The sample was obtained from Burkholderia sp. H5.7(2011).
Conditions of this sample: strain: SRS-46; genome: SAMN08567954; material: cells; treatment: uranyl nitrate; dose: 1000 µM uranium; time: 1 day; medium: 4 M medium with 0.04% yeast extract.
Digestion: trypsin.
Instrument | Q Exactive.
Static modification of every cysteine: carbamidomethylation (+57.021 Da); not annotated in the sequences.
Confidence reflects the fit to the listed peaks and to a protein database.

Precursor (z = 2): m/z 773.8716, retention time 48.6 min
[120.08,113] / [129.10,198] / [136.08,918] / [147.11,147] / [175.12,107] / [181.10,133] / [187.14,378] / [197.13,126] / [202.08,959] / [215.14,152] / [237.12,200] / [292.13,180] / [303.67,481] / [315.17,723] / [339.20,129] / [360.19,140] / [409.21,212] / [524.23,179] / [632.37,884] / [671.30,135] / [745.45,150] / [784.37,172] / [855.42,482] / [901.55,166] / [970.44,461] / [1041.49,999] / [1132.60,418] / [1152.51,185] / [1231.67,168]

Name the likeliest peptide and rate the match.
ITYQADALFDFDK (confidence 99%)

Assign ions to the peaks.
- 1041.49: y9
- 136.08: immonium Y
- 855.42: y7
- 970.44: y8
- 187.14: a2
- 409.21: y3
- 129.10: y1-H2O
- 1152.51: y10-NH3
- 292.13: internal YQ
- 524.23: y4
- 215.14: b2
- 147.11: y1
- 360.19: b3-H2O
- 671.30: y5
- 197.13: b2-H2O
- 120.08: immonium F

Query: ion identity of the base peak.
That's y9 at m/z 1041.49, in other words the last 9 residues (ADALFDFDK), charge 1+.

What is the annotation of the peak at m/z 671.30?
mz=671.30; ion=y5; description=the last 5 residues (FDFDK), charge 1+